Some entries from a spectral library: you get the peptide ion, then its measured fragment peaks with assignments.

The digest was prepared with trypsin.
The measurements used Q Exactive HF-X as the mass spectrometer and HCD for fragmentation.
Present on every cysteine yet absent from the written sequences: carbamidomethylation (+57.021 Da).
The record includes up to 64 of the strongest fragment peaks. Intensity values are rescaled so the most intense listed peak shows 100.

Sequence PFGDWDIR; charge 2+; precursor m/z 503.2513
BEGIN PEAKS
215.142 / 100
243.137 / 85
762.475 / 73
244.169 / 68
288.207 / 63 (y2)
217.136 / 47 (a2)
649.384 / 42
908.438 / 39 (y7)
761.364 / 34 (y6)
891.514 / 32
391.240 / 29
120.083 / 26 (imm. F)
648.380 / 22
589.317 / 17 (y4)
147.115 / 12
761.481 / 11
175.121 / 10 (y1)
226.158 / 10
240.137 / 9
129.104 / 9
245.133 / 9 (b2)
873.505 / 9
404.195 / 9
102.057 / 8
491.312 / 8
490.310 / 7
197.131 / 7
302.156 / 7 (b3)
501.295 / 6
405.217 / 6
258.148 / 6
104.055 / 5
500.293 / 5
289.166 / 5
592.359 / 5
130.088 / 5
143.120 / 5
744.461 / 4
718.287 / 4 (b6)
110.073 / 4
890.514 / 4
417.186 / 4 (b4)
353.223 / 4
136.077 / 4
535.237 / 4
630.353 / 4
631.371 / 4
704.345 / 4 (y5)
254.154 / 4
158.094 / 4 (y1-17)
519.306 / 4
383.198 / 3
585.251 / 3 (b5-18)
482.267 / 3
518.309 / 3
591.356 / 3
171.115 / 3
233.168 / 3
187.146 / 3
371.234 / 3
473.297 / 3
657.349 / 3
272.165 / 3
401.221 / 3
END PEAKS
Reliability: firm